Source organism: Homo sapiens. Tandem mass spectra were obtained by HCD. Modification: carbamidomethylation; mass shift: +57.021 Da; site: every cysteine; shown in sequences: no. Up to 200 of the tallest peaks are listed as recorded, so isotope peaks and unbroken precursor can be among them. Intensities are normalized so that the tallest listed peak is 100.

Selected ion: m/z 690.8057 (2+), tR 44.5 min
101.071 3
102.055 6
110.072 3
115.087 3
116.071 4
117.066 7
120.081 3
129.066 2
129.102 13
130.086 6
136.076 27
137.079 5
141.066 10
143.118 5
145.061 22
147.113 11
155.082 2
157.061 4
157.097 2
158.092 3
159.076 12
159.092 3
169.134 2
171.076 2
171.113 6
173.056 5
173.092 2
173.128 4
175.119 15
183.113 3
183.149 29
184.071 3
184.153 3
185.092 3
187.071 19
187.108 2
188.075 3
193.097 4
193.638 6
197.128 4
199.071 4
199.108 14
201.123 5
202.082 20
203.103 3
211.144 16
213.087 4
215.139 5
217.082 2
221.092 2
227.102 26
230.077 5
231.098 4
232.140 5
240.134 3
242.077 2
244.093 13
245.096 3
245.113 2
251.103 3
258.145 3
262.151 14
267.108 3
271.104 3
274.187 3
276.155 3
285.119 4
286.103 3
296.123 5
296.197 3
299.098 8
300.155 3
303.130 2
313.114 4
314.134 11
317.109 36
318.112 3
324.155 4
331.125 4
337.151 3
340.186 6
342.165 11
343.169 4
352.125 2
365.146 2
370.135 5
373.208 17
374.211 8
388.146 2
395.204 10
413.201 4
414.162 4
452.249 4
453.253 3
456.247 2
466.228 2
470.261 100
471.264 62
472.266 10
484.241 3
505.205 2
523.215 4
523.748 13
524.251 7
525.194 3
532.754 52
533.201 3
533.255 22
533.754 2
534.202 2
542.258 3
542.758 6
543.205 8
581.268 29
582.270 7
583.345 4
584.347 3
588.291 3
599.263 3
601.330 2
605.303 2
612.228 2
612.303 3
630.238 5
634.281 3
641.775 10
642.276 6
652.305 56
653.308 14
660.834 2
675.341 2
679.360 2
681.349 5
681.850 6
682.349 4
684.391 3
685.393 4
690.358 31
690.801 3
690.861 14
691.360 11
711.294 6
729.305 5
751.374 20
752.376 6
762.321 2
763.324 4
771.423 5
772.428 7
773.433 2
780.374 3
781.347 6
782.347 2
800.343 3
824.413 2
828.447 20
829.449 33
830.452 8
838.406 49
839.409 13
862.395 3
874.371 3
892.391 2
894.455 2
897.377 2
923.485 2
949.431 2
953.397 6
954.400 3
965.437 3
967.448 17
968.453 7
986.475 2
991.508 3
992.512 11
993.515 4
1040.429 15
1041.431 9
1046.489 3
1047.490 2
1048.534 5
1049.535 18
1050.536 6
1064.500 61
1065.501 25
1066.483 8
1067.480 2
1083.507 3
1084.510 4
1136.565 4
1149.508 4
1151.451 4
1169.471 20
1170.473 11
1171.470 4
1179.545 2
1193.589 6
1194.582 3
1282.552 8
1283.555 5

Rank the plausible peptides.
SGGDPESVAGEYGR 99%

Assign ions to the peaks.
175.119 -> y1, 232.140 -> y2, 395.204 -> y3, 581.268 -> y5, 652.305 -> y6, 751.374 -> y7, 838.406 -> y8, 967.448 -> y9, 1064.500 -> y10, 532.754 -> y10++, 145.061 -> b2, 202.082 -> b3, 317.109 -> b4, 414.162 -> b5, 543.205 -> b6, 630.238 -> b7, 729.305 -> b8, 800.343 -> b9, 158.092 -> y1-NH3, 949.431 -> y9-H2O, 1046.489 -> y10-H2O, 523.748 -> y10-H2O++, 184.071 -> b3-H2O, 299.098 -> b4-H2O, 525.194 -> b6-H2O, 612.228 -> b7-H2O, 711.294 -> b8-H2O, 117.066 -> a2, 690.801 -> parent++, 101.071 -> internal-AG-CO, 129.066 -> internal-AG, 143.118 -> internal-VA-CO, 171.113 -> internal-VA, 173.056 -> internal-GD, 185.092 -> internal-DP-CO, 187.108 -> internal-SV, 193.097 -> internal-YG-CO, 199.071 -> internal-ES-H2O, 199.108 -> internal-PE-CO, 213.087 -> internal-DP, 217.082 -> internal-ES, 221.092 -> internal-YG, 227.102 -> internal-PE, 230.077 -> internal-GGD, 240.134 -> internal-SVA-H2O, 258.145 -> internal-SVA, 296.123 -> internal-PES-H2O, 314.134 -> internal-PES, 413.201 -> internal-PESV, 484.241 -> internal-PESVA, 102.055 -> imm(E), 136.076 -> imm(Y), 137.079 -> imm(Y) 13C, 318.112 -> b4 13C, 524.251 -> y10-H2O++ 13C, 533.255 -> y10++ 13C, 533.754 -> y10++ 13C2, 582.270 -> y5 13C, 653.308 -> y6 13C, 752.376 -> y7 13C, 839.409 -> y8 13C, 968.453 -> y9 13C, 1047.490 -> y10-H2O 13C, 1065.501 -> y10 13C
Likely interfering peptide: ADGSGYGSTLPPEK, 2+, precursor 689.83. Ions: 147.113 -> y1, 187.071 -> b2, 244.093 -> b3, 276.155 -> y2, 331.125 -> b4, 373.208 -> y3, 388.146 -> b5, 470.261 -> y4, 583.345 -> y5, 684.391 -> y6, 771.423 -> y7, 828.447 -> y8, 991.508 -> y9, 1048.534 -> y10